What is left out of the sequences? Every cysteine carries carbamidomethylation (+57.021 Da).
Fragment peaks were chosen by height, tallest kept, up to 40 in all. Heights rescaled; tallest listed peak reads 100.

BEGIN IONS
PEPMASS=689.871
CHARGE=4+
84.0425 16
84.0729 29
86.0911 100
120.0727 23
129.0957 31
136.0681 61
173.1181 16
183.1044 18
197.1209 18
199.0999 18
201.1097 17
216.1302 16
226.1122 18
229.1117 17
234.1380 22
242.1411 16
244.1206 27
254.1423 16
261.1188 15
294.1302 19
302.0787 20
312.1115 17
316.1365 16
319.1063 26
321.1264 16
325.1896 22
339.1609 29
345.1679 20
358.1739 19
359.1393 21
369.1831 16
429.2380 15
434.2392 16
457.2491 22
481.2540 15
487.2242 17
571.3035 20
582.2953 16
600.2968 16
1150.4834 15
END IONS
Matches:
1) AGITVGVSDIVVLDDKQEILEEAQSK | low, 60%
Fragment ions: 216.1302: y(2)-18, 325.1896: b(4)-18, 582.2953: y(15)(3+)

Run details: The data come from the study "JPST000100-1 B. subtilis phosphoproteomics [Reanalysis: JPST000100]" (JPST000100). Source organism: Bacillus subtilis. Protein digestion was performed with trypsin. Spectrometer: TripleTOF 5600.